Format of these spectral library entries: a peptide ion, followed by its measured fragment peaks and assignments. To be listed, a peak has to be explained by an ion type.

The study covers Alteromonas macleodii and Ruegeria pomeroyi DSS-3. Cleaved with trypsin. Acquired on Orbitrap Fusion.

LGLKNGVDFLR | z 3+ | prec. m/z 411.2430
```
[158.093, 0.216] "y1-NH3"
[171.113, 0.129] "b2"
[175.119, 1.000] "y1"
[271.177, 0.087] "y2-NH3"
[288.202, 0.119] "y2"
[435.272, 0.254] "y3"
[550.300, 0.277] "y4"
[706.387, 0.122] "y6"
[820.438, 0.182] "y7"
```
Estimated confidence: 0.99

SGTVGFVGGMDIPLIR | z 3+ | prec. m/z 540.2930
```
[157.097, 0.035] "int VG"
[158.092, 0.025] "y1-NH3"
[173.128, 0.026] "int TV-CO"
[175.119, 0.208] "y1"
[177.102, 0.037] "int GF-CO"
[183.149, 0.080] "int IP-CO"
[189.069, 0.031] "int GM"
[201.123, 0.084] "int TV"
[205.097, 0.043] "int GF"
[211.144, 0.099] "int IP"
[214.118, 0.035] "int VGG"
[228.097, 0.092] "b3-H2O"
[246.111, 0.052] "b3"
[247.075, 0.038] "int MD"
[249.673, 0.186] "y4++"
[271.176, 0.061] "y2-NH3"
[288.203, 0.074] "y2"
[304.096, 0.043] "int GMD"
[304.165, 0.055] "int VGF"
[327.165, 0.049] "b4-H2O"
[361.118, 0.077] "int GGMD"
[384.188, 0.065] "b5-H2O"
[401.287, 0.115] "y3"
[481.312, 0.095] "y4-NH3"
[498.339, 1.000] "y4"
[521.272, 0.027] "a6"
[531.256, 0.113] "b6-H2O"
[549.261, 0.044] "b6"
[611.423, 0.203] "y5"
[630.322, 0.062] "b7-H2O"
[726.452, 0.173] "y6"
[744.367, 0.034] "b9-H2O"
[857.489, 0.037] "y7"
[914.517, 0.040] "y8"
[971.530, 0.131] "y9"
```
Estimated confidence: 0.99

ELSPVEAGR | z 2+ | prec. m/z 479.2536
```
[157.097, 0.124] "int SP-CO"
[158.092, 0.085] "y1-NH3"
[167.081, 0.039] "int SP-H2O"
[169.133, 0.396] "int PV-CO"
[175.119, 0.290] "y1"
[185.092, 0.132] "int SP"
[197.128, 0.412] "int PV"
[201.123, 0.071] "int LS"
[215.115, 0.044] "y2-NH3"
[215.139, 0.848] "a2"
[225.123, 0.167] "b2-H2O"
[229.116, 0.035] "int VE"
[232.140, 0.110] "y2"
[243.134, 0.208] "b2"
[266.150, 0.077] "y5++"
[284.160, 0.059] "int SPV"
[286.152, 0.039] "y3-NH3"
[303.177, 0.474] "y3"
[312.155, 0.170] "b3-H2O"
[314.674, 0.577] "y6++"
[326.171, 0.094] "int PVE"
[349.187, 0.058] "y7-H2O++"
[358.190, 0.080] "y7++"
[413.201, 0.033] "int SPVE"
[414.208, 0.106] "y4-H2O"
[432.220, 0.837] "y4"
[531.288, 0.493] "y5"
[611.316, 0.042] "y6-NH3"
[628.341, 1.000] "y6"
[697.360, 0.032] "y7-H2O"
[698.349, 0.030] "y7-NH3"
[715.373, 0.646] "y7"
```
Estimated confidence: 0.99

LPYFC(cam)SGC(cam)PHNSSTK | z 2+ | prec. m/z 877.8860
```
[183.149, 0.623] "a2"
[211.144, 0.757] "b2"
[335.191, 0.086] "y3"
[374.205, 0.470] "b3"
[408.192, 0.481] "int PYF"
[422.223, 0.288] "y4"
[493.280, 0.122] "a4"
[521.274, 0.094] "b4"
[536.268, 0.461] "y5"
[568.222, 0.108] "int PYFC(cam)"
[673.323, 0.221] "y6"
[691.283, 0.274] "y12++"
[770.379, 1.000] "y7"
[821.339, 0.419] "y14++"
[821.843, 0.558] "y14++ M+1"
[987.424, 0.331] "y9"
[1074.457, 0.593] "y10"
[1234.485, 0.569] "y11"
[1381.554, 0.517] "y12"
[1544.635, 0.326] "y13"
```
Estimated confidence: 0.99